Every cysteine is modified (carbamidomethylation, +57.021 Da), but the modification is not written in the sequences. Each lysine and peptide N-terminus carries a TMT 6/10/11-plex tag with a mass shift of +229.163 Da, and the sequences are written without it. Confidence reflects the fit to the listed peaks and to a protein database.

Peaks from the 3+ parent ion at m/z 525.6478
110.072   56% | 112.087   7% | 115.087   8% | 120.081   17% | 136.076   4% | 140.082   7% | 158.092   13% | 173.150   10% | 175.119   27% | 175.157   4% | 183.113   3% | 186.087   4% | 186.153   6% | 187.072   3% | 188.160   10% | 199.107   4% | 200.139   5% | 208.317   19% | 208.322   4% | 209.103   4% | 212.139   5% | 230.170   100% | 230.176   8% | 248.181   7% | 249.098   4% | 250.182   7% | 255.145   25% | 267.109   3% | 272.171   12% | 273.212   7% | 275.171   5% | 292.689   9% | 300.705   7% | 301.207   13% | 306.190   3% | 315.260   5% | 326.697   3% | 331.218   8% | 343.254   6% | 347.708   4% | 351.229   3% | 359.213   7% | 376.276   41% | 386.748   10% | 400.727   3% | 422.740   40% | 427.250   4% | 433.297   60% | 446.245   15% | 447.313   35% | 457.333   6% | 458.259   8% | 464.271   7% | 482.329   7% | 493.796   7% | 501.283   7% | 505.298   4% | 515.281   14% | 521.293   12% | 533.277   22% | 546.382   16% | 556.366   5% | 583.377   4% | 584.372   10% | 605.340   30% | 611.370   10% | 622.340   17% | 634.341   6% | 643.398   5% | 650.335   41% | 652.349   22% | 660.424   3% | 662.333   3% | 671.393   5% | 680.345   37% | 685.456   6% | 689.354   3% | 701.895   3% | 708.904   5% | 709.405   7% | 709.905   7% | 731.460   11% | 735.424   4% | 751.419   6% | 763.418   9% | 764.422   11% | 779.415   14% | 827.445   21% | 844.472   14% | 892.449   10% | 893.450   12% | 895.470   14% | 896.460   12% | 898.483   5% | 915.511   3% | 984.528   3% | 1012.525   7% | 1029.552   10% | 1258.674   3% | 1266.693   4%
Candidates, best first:
1. LRETDANLGK | 99%
Chemical formula: C62[13C]8H121N17[15N]2O21
Calculated mass: 1573.9194 Da
Matched intensity: 34%
Species: Homo sapiens
Stretches of unproven order: E3-D5
Peak labels: 112.087 (Imm-R-NH3) | 230.170 (tag ion) | 250.182 (b_2++) | 306.190 (b_3-NH3++) | 315.260 (a_1) | 343.254 (b_1) | 376.276 (y_1) | 422.740 (b_5++) | 433.297 (y_2) | 458.259 (b_6++) | 482.329 (b_2-NH3) | 515.281 (b_7++) | 546.382 (y_3) | 611.370 (b_3-NH3) | 643.398 (y_4-NH3) | 660.424 (y_4) | 731.460 (y_5) | 827.445 (b_5-NH3) | 844.472 (b_5) | 898.483 (b_6-NH3) | 915.511 (b_6) | 1012.525 (b_7-NH3) | 1029.552 (b_7)
Likely interfering peptide: TDSFVPR (2+), giving 175.119 (y_1) | 272.171 (y_2) | 446.245 (b_2) | 533.277 (b_3) | 605.340 (y_5) | 680.345 (b_4) | 779.415 (b_5)

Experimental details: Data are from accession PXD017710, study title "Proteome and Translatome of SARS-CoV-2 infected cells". Organism of origin: Homo sapiens. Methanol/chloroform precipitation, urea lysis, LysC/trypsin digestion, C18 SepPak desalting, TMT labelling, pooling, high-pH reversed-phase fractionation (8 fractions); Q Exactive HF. Digestion protease: trypsin. Which instrument and fragmentation? Q Exactive HF and HCD.